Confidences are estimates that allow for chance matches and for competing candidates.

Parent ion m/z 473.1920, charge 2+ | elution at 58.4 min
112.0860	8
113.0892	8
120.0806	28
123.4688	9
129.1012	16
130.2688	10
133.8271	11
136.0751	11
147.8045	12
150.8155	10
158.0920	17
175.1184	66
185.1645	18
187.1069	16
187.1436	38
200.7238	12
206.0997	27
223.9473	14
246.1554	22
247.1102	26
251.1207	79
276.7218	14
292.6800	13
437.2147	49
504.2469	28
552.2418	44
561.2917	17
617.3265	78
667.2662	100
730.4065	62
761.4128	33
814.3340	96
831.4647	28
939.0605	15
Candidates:
- MFDDFDR	0.99
PTMs: none
Molecular formula: C41H56N10O14S
Theoretical neutral mass: 944.3698 Da
Cleavages seen: 5 of 6
Observed mass: 944.369 Da
Cleavage: one end was not made by the enzyme
Ion assignments: y5 = 667.27, y6 = 814.33, a2 = 251.12, y1 = 175.12, y3 = 437.21, y4 = 552.24, immonium F = 120.08, y1-NH3 = 158.09, immonium R-NH3 = 112.09

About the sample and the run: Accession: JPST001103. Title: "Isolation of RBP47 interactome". Biological source: Arabidopsis thaliana. Conditions of this sample: material: leaf; extract: anti-GFP immunoprecipitate, on-bead tryptic digest. For digestion, trypsin was used. Measurements were performed with LTQ Orbitrap as the instrument.